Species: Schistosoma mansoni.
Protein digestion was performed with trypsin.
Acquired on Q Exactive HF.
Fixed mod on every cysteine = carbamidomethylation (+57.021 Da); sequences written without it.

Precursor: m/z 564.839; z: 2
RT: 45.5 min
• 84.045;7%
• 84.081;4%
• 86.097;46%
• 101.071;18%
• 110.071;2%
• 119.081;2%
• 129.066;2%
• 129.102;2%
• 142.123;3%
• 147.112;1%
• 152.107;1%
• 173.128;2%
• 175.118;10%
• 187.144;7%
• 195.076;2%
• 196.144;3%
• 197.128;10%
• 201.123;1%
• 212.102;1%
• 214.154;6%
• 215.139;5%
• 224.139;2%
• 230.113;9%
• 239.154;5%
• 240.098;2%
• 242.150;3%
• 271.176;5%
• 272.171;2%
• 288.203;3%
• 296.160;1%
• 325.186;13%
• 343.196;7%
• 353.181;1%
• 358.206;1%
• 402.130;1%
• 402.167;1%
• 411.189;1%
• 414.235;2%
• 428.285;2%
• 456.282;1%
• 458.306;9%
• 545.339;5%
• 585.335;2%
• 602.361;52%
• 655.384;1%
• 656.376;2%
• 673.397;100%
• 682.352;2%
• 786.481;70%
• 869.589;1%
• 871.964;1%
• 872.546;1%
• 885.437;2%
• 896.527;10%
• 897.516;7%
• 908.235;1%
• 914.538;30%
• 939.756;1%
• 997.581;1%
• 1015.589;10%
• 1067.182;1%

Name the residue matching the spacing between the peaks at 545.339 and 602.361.
Taking the difference yields 57.022, in agreement with glycine (G), residue mass 57.021.

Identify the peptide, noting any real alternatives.
ITQLAGSGILR - 0.99

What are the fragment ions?
  84.045 imm(Q-NH3)
  86.097 imm(L/I)
  101.071 imm(Q)
  129.066 internal AG
  175.118 y1
  187.144 a2
  197.128 b2-H2O
  212.102 internal TQ-H2O
  214.154 internal QL-CO
  215.139 b2
  230.113 internal TQ
  242.150 internal QL
  271.176 y2-NH3
  288.203 y2
  325.186 b3-H2O
  343.196 b3
  414.235 internal TQLA
  428.285 a4
  456.282 b4
  458.306 y4
  545.339 y5
  585.335 y6-NH3
  602.361 y6
  655.384 y7-H2O
  656.376 y7-NH3
  673.397 y7
  786.481 y8
  896.527 y9-H2O
  897.516 y9-NH3
  914.538 y9
  997.581 y10-H2O
  1015.589 y10

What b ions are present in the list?
b2, b3 and b4.